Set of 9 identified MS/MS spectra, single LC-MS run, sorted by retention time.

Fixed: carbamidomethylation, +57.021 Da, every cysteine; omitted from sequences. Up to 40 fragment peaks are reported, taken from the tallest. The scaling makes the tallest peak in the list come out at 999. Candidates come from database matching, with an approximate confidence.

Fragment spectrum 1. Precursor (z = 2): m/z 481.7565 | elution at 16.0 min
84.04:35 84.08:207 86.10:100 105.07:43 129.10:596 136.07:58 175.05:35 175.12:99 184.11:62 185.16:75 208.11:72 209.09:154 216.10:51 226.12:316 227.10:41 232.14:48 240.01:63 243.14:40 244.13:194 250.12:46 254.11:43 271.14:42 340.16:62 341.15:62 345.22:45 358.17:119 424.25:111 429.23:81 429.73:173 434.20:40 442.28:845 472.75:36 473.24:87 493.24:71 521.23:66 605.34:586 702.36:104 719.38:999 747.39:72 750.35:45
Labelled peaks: imm K-17 84.08, imm L/I 86.10, imm Y 136.07, y1 175.12, b2-18 226.12, b2-17 227.10, y2 232.14, int KN 243.14, b2 244.13, b3-18 340.16, b3-17 341.15, y3 345.22, b3 358.17, y7^2 424.25, y4 442.28, prec-18^2 472.75, prec-17^2 473.24, a4 493.24, b4 521.23, y5 605.34, y6-17 702.36, y6 719.38
Best candidate: DKNYPLGR
Posterior probability: 99%
Runners-up: none in contention
Explained intensity: 71%
Bond coverage: 7 of 7
Order not fixed by the main ion series: none

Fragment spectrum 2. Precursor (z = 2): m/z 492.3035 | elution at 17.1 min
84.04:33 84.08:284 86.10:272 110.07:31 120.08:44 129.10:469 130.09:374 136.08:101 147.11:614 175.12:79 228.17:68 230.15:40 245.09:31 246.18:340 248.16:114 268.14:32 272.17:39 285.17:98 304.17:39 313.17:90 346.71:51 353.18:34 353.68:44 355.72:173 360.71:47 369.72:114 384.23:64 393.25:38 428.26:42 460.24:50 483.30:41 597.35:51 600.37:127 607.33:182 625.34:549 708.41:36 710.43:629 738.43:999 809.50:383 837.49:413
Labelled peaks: imm K-17 84.08, imm L/I 86.10, y1-18 129.10, y1-17 130.09, y1 147.11, y2-18 228.17, y2 246.18, b3-17 268.14, b3 285.17, b7-18^2 304.17, b7^2 313.17, b8-18^2 360.71, b8^2 369.72, b4 384.23, prec-18^2 483.30, a7 597.35, y6 600.37, b7-18 607.33, b7 625.34, a8 710.43, b8 738.43, a9 809.50, b9 837.49
Best candidate: AGRVPGSIVK
Posterior probability: 99%
Runners-up: none in contention
Explained intensity: 86%
Bond coverage: 5 of 9
Protein's organism: Pisum sativum
Order not fixed by the main ion series: A1-R3, P5-S7

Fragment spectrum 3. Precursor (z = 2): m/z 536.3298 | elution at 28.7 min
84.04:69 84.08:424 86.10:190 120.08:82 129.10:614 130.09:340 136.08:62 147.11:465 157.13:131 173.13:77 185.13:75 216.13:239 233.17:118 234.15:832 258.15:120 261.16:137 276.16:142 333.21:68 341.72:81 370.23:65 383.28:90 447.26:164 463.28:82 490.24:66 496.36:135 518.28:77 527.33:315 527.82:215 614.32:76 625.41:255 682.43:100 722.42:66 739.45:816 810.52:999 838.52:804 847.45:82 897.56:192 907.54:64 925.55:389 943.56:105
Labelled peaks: imm E-18 84.04, imm K-17 84.08, imm L/I 86.10, y1-18 129.10, y1-17 130.09, y1 147.11, y2-18 216.13, y2 234.15, y3 333.21, b6^2 341.72, b7^2 370.23, b3 383.28, y5 447.26, b9^2 463.28, b4 496.36, prec-18^2 527.33, prec-17^2 527.82, b5 625.41, b6 682.43, b7-17 722.42, b7 739.45, a8 810.52, b8 838.52, a9 897.56, b9-18 907.54, b9 925.55
Best candidate: RLILEGGVSK
Posterior probability: 99%
Runners-up: none in contention
Explained intensity: 86%
Bond coverage: 7 of 9
Protein's organism: Pisum sativum
Order not fixed by the main ion series: R1-I3

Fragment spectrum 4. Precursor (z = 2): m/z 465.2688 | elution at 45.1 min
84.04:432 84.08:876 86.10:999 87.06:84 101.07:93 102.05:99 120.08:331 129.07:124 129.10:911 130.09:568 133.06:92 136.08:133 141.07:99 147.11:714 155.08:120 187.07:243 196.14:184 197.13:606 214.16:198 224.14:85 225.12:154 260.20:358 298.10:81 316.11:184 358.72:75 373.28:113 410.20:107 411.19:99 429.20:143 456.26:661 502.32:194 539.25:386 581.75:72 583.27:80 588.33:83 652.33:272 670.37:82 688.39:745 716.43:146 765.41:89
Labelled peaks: imm E-18 84.04, imm K-17 84.08, imm L/I 86.10, a1 101.07, imm E 102.05, y1-18 129.10, y1-17 130.09, y1 147.11, int GE 187.07, a2 214.16, b2-18 224.14, b2-17 225.12, y2 260.20, int GEE-18 298.10, int GEE 316.11, y3 373.28, b4-18 410.20, b4-17 411.19, int LGEE 429.20, prec-18^2 456.26, y4 502.32, b5-18 539.25, b6-18 652.33, y6-18 670.37, y6 688.39, b7-18 765.41
Best candidate: QLGEEILK
Posterior probability: 99%
Runners-up: none in contention
Explained intensity: 80%
Bond coverage: 5 of 7
Protein's organism: Pisum sativum
Order not fixed by the main ion series: Q1-L2, G3-E4

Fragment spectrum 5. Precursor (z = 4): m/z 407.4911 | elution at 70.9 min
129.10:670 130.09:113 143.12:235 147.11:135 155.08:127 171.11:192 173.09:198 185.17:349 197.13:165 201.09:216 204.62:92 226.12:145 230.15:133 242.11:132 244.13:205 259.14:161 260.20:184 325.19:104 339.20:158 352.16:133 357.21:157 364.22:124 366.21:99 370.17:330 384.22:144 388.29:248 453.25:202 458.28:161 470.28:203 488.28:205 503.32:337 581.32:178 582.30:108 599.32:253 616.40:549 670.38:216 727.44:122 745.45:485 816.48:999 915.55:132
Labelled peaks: y1-18 129.10, y1-17 130.09, int VA-28 143.12, y1 147.11, int PG 155.08, int VA 171.11, int AE-28 173.09, int AE 201.09, b2 230.15, int PGS 242.11, int DK 244.13, y2 260.20, int LDK 357.21, y6-18^2 364.22, b4-18 366.21, int PGSQ 370.17, b4 384.22, y3 388.29, b5-18 453.25, y8^2 458.28, y4 503.32, y5 616.40, y6-18 727.44, y6 745.45, y7 816.48, y8 915.55
Best candidate: KTPGSQIVAELDKLK
Posterior probability: 99%
Runners-up: none in contention
Explained intensity: 73%
Bond coverage: 10 of 14
Order not fixed by the main ion series: K1-T2, P3-G4, S5-I7

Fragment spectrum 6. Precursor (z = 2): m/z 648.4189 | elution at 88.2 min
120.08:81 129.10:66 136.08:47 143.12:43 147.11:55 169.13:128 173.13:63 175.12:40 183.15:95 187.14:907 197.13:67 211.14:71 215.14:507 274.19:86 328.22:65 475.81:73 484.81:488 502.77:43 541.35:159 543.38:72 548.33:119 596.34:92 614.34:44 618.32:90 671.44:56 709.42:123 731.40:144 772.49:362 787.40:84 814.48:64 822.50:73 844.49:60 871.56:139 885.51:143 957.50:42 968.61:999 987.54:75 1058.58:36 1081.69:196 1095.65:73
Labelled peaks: y1-18 129.10, y1 147.11, int LP-28 183.15, a2 187.14, b2-18 197.13, int LP 211.14, b2 215.14, b3 328.22, y9-18^2 475.81, y9^2 484.81, y10^2 541.35, y5 543.38, int PVTQGL 596.34, y6 671.44, y7 772.49, y8 871.56, y9 968.61, y10 1081.69
Best candidate: TILPVTQGLLLK
Posterior probability: 99%
Runners-up: none in contention
Explained intensity: 72%
Bond coverage: 7 of 11
Order not fixed by the main ion series: T1-I2, G8-L11

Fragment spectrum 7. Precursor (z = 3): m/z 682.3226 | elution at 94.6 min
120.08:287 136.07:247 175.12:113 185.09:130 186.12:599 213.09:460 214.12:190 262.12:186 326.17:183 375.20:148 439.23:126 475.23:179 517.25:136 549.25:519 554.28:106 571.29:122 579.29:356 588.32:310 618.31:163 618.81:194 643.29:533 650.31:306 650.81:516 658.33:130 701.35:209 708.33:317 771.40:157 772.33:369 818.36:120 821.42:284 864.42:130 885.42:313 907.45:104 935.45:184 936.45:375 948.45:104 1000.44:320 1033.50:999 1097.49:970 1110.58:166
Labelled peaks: imm F 120.08, imm Y 136.07, y1 175.12, int PD-28 185.09, a2 186.12, int PD 213.09, b2 214.12, int FN 262.12, int LPD 326.17, int FNL 375.20, y3 439.23, b4 475.23, y9-64^2 517.25, y9^2 549.25, b5-17 571.29, y5-64 579.29, b5 588.32, y5 643.29, y6-64 708.33, y6 772.33, b7-17 818.36, y7-64 821.42, y7 885.42, y8-64 936.45, b8 948.45, y8 1000.44, y9-64 1033.50, y9 1097.49
Best candidate: NVFNLCSLPDLEGM[Oxidation]TYR
Posterior probability: 99%
Runners-up: none in contention
Explained intensity: 79%
Bond coverage: 10 of 16
Protein's organism: Pisum sativum
Order not fixed by the main ion series: N1-V2, F3-N4, C6-L8, G13-M14, T15-Y16

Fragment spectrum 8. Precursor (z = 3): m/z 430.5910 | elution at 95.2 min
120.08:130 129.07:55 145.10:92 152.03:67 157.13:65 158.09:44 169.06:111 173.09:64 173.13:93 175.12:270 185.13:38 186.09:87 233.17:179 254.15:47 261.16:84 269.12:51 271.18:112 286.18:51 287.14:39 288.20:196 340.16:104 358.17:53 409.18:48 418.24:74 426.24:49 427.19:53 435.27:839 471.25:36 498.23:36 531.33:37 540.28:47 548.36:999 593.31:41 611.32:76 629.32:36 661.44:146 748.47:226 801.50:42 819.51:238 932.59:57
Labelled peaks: imm F 120.08, int TA-28 145.10, int AI-28 157.13, a2 158.09, b2-17 169.06, int TA 173.09, y1 175.12, int AI 185.13, b2 186.09, int LF-28 233.17, int LF 261.16, b3-18 269.12, y2-17 271.18, int TAI 286.18, b3 287.14, y2 288.20, b4-18 340.16, b4 358.17, y3-17 418.24, y3 435.27, b5 471.25, y4-17 531.33, y4 548.36, b7-18 611.32, b7 629.32, y5 661.44, y6 748.47, y7-18 801.50, y7 819.51, y8 932.59
Best candidate: GQTAIASILFLR
Posterior probability: 99%
Runners-up: none in contention
Explained intensity: 90%
Bond coverage: 10 of 11
Protein's organism: Pisum sativum
Order not fixed by the main ion series: G1-Q2

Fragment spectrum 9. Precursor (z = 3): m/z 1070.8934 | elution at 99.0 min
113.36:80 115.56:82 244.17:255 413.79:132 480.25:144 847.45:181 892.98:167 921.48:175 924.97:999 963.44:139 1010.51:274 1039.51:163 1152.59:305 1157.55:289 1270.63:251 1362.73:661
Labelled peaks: y2 244.17, int PPDVA 480.25, y9 847.45, y18-64^2 892.98, b18^2 921.48, y18^2 924.97, y10 1010.51, b10 1039.51, b11 1152.59, y11 1157.55, y12 1270.63, b13 1362.73
Best candidate: LGKENPVDADLPLPPDVAVIM[Oxidation]YTSGSTGLPK
Posterior probability: 90%
Runners-up: none in contention
Explained intensity: 90%
Bond coverage: 9 of 30
Protein's organism: Pisum sativum
Order not fixed by the main ion series: L1-D10, P12-L13, P14-A18, T23-L29, P30-K31

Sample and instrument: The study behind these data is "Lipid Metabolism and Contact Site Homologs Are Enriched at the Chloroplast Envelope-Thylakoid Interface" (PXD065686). The sample originates from Lathyrus oleraceus. Sample conditions: material: chloroplast membrane fraction; extract: sucrose gradient membrane fraction, in-gel tryptic digest. Protein cleavage by trypsin. For these measurements the instrument was Orbitrap Eclipse.